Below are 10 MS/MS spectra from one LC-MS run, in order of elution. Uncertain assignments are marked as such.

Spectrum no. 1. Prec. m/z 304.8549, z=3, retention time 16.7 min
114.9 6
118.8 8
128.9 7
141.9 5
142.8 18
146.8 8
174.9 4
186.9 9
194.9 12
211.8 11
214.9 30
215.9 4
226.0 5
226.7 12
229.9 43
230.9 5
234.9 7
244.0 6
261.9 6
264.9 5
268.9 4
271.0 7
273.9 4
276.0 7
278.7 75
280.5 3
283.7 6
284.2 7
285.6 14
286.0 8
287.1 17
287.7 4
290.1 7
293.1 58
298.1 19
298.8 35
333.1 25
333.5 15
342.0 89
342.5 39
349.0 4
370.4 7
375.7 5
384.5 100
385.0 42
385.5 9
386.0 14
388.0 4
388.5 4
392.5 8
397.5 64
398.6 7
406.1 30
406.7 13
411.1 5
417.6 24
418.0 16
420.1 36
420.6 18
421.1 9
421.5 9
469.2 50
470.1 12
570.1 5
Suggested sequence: TQITPKPK
Assignment confidence: 90%
Calculated monoisotopic mass: 911.5440 Da
Order not shown by the fragments: K6-K8
Fragment assignments: 186.9 [y3++]; 229.9 [b2]; 285.6 [y5++]; 298.8 [parent-H2O+++]; 342.0 [y6++]; 406.1 [y7++]; 469.2 [y4]; 470.1 [y4 isotope]

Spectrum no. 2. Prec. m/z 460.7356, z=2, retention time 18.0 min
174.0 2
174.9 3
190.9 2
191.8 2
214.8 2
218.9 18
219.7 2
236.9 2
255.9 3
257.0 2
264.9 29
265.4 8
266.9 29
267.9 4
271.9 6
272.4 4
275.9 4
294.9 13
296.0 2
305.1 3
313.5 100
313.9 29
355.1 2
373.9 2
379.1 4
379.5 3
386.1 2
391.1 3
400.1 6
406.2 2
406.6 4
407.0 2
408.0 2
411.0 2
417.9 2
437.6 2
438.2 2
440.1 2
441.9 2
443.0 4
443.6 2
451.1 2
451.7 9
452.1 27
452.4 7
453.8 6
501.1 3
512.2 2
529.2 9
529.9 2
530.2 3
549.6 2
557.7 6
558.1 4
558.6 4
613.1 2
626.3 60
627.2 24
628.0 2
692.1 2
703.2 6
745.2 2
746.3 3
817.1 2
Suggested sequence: YMPEKPR
Assignment confidence: 90%
Calculated monoisotopic mass: 919.4586 Da
Order not shown by the fragments: K5-P6
Fragment assignments: 174.9 [y1]; 264.9 [y4++]; 266.9 [a2]; 294.9 [b2]; 313.5 [y5++]; 379.1 [y6++]; 400.1 [y3]; 451.7 [parent-H2O++]; 529.2 [y4]; 626.3 [y5]; 627.2 [y5 isotope]; 746.3 [b6]

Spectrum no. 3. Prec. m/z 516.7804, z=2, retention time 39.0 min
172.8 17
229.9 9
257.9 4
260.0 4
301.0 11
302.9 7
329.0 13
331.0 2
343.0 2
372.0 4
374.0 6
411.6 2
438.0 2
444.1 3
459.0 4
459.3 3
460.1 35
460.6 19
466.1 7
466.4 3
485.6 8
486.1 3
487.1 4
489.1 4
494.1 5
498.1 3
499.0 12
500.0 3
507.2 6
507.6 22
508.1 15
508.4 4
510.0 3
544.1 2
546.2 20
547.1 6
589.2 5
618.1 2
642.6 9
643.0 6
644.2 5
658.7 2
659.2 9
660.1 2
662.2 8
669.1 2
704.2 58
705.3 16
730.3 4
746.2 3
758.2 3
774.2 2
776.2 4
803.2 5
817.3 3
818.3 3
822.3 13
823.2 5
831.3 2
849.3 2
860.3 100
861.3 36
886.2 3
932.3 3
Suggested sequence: TAGVDESILK
Assignment confidence: 95%
Calculated monoisotopic mass: 1031.5499 Da
Order not shown by the fragments: S7-I8
Fragment assignments: 172.8 [b2]; 229.9 [b3]; 260.0 [y2]; 301.0 [a4]; 329.0 [b4]; 444.1 [b5]; 460.1 [y4]; 466.1 [y9++]; 507.6 [parent-H2O++]; 589.2 [y5]; 704.2 [y6]; 705.3 [y6 isotope]; 803.2 [y7]; 860.3 [y8]; 861.3 [y8 isotope]; 886.2 [b9]

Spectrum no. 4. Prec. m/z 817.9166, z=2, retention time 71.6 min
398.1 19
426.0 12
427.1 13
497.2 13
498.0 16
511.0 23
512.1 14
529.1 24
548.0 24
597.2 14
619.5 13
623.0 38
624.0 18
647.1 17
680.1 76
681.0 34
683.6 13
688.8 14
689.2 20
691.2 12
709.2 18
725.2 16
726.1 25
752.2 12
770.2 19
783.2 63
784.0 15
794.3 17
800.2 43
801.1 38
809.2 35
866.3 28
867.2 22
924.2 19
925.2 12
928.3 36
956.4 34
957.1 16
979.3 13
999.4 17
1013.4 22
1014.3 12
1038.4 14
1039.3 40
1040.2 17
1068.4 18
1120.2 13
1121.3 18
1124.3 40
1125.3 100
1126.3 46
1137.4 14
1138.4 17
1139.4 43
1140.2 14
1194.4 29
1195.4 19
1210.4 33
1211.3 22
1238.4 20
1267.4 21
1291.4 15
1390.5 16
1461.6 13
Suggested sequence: no reliable match

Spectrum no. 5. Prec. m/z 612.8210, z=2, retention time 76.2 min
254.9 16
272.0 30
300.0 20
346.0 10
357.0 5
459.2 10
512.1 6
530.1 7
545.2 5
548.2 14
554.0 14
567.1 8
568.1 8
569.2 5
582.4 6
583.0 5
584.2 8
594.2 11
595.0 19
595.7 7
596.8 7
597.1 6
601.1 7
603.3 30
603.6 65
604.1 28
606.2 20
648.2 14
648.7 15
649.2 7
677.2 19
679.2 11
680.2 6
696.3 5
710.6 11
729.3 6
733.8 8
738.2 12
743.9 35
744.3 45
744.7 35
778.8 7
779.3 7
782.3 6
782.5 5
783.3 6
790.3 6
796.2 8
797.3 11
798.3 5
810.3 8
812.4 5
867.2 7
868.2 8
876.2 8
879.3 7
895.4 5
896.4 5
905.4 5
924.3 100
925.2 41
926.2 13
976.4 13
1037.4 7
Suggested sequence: FTADLAFLGNR
Assignment confidence: 95%
Calculated monoisotopic mass: 1223.6299 Da
Order not shown by the fragments: F1-T2, G9-R11
Fragment assignments: 272.0 [y2-NH3]; 346.0 [y3]; 459.2 [y4]; 530.1 [b5-H2O]; 548.2 [b5]; 601.1 [b6-H2O]; 603.6 [parent-H2O++]; 606.2 [y5]; 677.2 [y6]; 738.2 [a7]; 790.3 [y7]; 879.3 [b8]; 905.4 [y8]; 976.4 [y9]

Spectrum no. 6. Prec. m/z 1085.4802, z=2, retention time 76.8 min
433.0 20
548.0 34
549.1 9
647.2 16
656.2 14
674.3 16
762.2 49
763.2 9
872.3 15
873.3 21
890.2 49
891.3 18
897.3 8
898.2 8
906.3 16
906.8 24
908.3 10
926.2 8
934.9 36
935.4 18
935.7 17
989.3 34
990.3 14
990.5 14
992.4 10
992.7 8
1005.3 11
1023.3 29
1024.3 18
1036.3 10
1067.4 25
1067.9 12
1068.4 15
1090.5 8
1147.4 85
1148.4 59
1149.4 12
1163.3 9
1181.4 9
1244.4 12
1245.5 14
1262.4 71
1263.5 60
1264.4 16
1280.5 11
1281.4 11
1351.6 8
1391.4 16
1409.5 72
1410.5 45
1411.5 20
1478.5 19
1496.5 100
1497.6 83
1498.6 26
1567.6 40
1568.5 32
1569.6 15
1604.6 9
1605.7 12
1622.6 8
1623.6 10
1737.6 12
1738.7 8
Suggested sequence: no peptide assigned

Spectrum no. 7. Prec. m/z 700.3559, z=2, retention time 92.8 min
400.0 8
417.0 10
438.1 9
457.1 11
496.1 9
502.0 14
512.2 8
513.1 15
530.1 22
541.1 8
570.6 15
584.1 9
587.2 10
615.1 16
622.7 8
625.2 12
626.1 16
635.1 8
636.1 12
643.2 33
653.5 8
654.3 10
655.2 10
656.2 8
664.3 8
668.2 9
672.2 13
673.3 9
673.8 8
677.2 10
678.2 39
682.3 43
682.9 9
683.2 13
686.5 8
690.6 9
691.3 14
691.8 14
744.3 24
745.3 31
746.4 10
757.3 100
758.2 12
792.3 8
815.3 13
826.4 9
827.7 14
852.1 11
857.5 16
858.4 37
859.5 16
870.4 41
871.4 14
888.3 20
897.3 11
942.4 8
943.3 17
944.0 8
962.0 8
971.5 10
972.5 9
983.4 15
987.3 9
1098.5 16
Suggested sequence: WDDIIPDLVADK
Assignment confidence: 50%
Fragment assignments: 400.0 [b3-NH3]; 417.0 [b3]; 502.0 [a4]; 512.2 [b4-H2O]; 530.1 [b4]; 615.1 [a5]; 625.2 [b5-H2O]; 643.2 [b5]; 691.3 [parent-H2O++]; 757.3 [y7]; 758.2 [y7 isotope]; 870.4 [y8]; 871.4 [y8 isotope]; 983.4 [y9]; 1098.5 [y10]

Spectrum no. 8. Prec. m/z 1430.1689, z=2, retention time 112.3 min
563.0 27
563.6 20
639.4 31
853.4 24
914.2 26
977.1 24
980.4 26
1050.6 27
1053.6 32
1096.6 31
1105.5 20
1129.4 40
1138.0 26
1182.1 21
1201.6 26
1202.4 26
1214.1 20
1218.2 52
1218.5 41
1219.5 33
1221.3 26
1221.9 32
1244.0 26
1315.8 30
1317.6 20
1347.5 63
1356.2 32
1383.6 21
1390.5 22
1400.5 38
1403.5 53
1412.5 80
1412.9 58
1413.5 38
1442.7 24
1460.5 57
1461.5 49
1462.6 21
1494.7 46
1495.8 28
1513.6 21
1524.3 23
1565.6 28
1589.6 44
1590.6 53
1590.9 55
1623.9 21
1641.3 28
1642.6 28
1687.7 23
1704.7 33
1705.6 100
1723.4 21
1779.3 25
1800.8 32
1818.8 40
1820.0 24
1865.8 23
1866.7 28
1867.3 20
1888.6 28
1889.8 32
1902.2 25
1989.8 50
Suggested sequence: ESLSGPALDTALDELENQWNLGESDR
Assignment confidence: 90%
Calculated monoisotopic mass: 2858.3206 Da
From protein: Carbamoyl phosphate synthase large chain (carB, A0A7Y2R6A8)
Order not shown by the fragments: E1-S4, G5-D9, T10-L12, N17-L21, G22-R26
Fragment assignments: 563.0 [y5]; 1218.5 [y10]; 1219.5 [y10 isotope]; 1221.9 [y22++]; 1347.5 [y11]; 1460.5 [y12]; 1461.5 [y12 isotope]; 1589.6 [y13]; 1590.6 [y13 isotope]; 1687.7 [y14-NH3]; 1704.7 [y14]; 1865.8 [b18-H2O]; 1866.7 [b18-H2O isotope]; 1989.8 [y17]

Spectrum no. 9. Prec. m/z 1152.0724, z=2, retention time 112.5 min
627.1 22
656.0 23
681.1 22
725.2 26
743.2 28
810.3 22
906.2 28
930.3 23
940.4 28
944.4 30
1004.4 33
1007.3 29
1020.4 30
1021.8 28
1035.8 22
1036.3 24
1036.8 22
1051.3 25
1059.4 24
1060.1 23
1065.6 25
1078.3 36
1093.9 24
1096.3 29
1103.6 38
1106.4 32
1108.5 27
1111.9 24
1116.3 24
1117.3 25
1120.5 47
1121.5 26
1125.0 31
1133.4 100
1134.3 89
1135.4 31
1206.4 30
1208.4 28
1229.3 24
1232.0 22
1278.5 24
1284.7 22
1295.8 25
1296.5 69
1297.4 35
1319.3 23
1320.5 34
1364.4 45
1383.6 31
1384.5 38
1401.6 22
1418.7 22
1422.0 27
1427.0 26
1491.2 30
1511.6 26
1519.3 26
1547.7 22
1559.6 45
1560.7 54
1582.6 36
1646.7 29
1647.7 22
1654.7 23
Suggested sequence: unassigned

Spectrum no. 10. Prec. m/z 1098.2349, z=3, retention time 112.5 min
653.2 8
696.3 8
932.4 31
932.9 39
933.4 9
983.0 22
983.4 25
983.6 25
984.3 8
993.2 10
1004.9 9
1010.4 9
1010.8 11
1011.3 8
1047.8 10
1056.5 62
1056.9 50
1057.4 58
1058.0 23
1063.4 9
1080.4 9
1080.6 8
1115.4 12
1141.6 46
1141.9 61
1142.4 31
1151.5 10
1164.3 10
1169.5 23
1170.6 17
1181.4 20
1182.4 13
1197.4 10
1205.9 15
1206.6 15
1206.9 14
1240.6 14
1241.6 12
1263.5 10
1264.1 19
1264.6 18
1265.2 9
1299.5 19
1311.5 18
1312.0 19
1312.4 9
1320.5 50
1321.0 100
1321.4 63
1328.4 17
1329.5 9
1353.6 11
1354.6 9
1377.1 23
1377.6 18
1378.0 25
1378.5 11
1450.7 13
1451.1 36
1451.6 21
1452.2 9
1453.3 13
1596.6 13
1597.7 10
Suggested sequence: unknown

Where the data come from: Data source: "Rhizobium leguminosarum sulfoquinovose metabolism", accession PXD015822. Sample from Rhizobium cf. leguminosarum. Whole-cell lysates in SDS buffer, acetone precipitation, urea/thiourea resuspension, TCEP reduction, chloroacetamide alkylation, overnight trypsin digestion, C18 StageTip cleanup; label-free DDA on LTQ Orbitrap Elite. Experimental condition: material: whole cell lysate; treatment: sulfoquinovose. Protein digestion was performed with trypsin. Mass spectrometer LTQ Orbitrap Elite, fragmentation CID. The fragment scans are low resolution (about ±0.5 m/z).